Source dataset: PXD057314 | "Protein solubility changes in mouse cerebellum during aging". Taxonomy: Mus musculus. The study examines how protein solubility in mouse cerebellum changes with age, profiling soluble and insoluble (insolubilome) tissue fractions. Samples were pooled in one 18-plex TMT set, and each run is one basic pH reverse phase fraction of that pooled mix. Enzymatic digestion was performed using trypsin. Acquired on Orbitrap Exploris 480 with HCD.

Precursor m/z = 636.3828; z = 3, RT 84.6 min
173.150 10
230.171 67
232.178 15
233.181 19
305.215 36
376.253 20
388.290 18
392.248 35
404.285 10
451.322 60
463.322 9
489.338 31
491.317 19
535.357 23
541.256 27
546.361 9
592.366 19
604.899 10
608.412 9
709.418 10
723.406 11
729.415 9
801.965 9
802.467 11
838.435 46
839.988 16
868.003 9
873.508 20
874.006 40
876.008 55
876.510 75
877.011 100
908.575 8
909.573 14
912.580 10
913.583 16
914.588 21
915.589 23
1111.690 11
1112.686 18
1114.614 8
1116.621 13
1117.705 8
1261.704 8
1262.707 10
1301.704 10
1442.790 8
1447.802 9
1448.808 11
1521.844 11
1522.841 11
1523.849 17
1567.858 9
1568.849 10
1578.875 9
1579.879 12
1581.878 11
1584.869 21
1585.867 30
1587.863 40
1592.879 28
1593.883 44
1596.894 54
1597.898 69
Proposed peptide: [+304.2071]-SVTMDK[+304.2071]WK[+304.2071]
How sure: 0.99
PTMs: a TMTpro tag on the N-terminus, a TMTpro tag on K6 and a TMTpro tag on K8
Elemental formula: C68[13C]21H146N14[15N]6O22S
Matched intensity: 18%
Backbone bonds with an ion: 6 of 7
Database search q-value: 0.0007
Source protein: ADP-ribosylation factor GTPase-activating protein 1 (Arfgap1, Q9EPJ9)
Location: 61-68
Neutral mass: 1906.127 Da
Order not shown by the fragments: K6-W7
Assignments: [(305.215, "tag ion"), (392.248, "b1"), (451.322, "y1"), (463.322, "a2"), (491.317, "b2"), (535.357, "y3++"), (592.366, "b3"), (723.406, "b4"), (838.435, "b5")]